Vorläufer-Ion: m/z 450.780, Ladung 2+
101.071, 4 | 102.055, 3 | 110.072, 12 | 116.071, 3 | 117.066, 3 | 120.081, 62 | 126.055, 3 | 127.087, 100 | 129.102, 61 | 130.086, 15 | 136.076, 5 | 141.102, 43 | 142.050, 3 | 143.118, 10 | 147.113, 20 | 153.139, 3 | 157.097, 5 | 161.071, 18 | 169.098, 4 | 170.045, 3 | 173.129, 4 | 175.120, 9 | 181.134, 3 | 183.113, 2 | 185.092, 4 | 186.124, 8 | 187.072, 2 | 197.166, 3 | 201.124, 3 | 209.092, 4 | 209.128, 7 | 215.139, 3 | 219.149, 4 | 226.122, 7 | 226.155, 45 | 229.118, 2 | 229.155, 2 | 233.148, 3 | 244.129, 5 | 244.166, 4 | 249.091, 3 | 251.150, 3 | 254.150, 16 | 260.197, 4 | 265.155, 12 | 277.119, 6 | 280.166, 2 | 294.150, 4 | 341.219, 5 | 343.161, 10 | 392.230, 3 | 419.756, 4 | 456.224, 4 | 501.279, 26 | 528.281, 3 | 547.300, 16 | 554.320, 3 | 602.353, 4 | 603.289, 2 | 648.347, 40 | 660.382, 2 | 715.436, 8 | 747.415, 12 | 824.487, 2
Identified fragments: 129.10 = y1-H2O, 130.09 = y1-NH3, 147.11 = y1, 186.12 = b1, 260.20 = y2, 528.28 = b4, 602.35 = y5, 715.44 = y6
Best hit: (cam)-KLNDLIK - 20% or (cam)-KLNDLLK - 20%
I/L variants: identical fragment masses.

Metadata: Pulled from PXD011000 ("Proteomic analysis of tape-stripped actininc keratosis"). organism=Homo sapiens. The sample: material: skin stratum corneum (tape strip); clinical group: actinic keratosis lesion. Enzyme used for proteolysis: trypsin. MS2 spectra: HCD, acquired on Q Exactive.